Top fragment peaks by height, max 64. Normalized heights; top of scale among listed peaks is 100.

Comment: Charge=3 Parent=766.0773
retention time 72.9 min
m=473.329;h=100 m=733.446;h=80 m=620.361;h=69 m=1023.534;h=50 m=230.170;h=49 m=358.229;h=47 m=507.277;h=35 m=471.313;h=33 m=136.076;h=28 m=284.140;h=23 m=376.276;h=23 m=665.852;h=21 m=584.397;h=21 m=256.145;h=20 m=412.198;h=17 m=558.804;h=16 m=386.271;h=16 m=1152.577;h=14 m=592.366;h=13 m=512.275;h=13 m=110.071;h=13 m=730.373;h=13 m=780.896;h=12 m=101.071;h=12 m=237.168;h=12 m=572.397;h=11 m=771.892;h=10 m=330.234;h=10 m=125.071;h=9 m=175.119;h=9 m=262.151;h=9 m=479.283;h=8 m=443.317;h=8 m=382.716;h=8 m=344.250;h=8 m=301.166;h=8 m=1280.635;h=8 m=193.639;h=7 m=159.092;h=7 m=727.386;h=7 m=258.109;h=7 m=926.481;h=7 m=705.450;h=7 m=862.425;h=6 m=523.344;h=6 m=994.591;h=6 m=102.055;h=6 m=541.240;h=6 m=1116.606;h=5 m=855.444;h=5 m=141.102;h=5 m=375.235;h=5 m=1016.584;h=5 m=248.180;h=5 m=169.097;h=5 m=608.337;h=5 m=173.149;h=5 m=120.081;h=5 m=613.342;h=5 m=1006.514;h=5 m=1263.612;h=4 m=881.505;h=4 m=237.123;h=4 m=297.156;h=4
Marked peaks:
- 175.12: y1 +R
- 262.15: y2 +S
- 375.24: y3 +L
- 613.34: y5 +TH
- 727.39: y6 +N
- 855.44: y7 +Q
- 926.48: y8 +A
- 1023.53: y9 +P
- 512.28: y9^2
- 1152.58: y10 +E
- 1280.64: y11 +Q
- 507.28: b3 +[TMT6plex]-GGY
- 620.36: b4 +I
- 733.45: b5 +L
- 1016.58: b7 +PW
- 1006.51: y9-17
- 1263.61: y11-17
- 479.28: a3
- 592.37: a4
- 705.45: a5
- 297.16: int PAQ
- 412.20: int PWQ
- 541.24: int PWQE
- 101.07: imm. Q
- 102.06: imm. E
- 110.07: imm. H
- 136.08: imm. Y
- 159.09: imm. W
- 230.17: intact tag
Candidate sequences:
  [TMT6plex]-GGYILPWQEPAQNTHLSR, 90%
Bond coverage: 13 of 17; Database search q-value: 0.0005; Measured neutral mass: 2295.210 Da

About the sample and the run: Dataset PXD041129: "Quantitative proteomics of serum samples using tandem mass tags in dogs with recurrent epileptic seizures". The sample was taken from Canis lupus. Sample conditions: material: serum. Proteins were subjected to digestion with trypsin. For these measurements the instrument was Q Exactive.